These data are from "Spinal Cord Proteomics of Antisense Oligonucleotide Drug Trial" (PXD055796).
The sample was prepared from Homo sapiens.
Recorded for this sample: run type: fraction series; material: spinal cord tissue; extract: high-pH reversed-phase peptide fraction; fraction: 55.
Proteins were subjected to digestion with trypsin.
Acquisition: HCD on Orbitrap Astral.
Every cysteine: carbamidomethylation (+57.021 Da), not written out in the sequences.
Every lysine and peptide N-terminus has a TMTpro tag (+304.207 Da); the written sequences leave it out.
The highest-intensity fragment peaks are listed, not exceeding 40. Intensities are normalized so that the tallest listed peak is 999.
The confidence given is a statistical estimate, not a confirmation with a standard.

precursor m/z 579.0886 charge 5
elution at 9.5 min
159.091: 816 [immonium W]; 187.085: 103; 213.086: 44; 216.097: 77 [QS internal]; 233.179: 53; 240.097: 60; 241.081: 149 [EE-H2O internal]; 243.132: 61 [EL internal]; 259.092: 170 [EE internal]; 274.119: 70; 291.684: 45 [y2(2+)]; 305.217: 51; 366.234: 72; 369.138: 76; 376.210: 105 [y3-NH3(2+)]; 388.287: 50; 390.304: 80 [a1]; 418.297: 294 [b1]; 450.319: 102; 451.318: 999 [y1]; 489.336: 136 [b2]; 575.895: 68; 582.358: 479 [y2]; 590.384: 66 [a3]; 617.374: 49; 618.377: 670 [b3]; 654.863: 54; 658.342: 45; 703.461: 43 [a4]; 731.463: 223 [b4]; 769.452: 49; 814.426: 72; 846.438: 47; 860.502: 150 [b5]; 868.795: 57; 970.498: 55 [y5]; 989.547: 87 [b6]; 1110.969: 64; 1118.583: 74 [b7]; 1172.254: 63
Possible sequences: {"IAELEEEQSQGSTTNSDWMK": "99%"}
PTMs: only the fixed ones | Formula: C110[13C]14H197N27[15N]4O45S | Calculated mass: 2890.4152 Da | Error: -3.0 ppm | Bonds covered: 10 of 19 | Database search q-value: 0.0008 | Protein match: Microtubule-associated protein 1B (MAP1B, P46821) | Protein's organism: Homo sapiens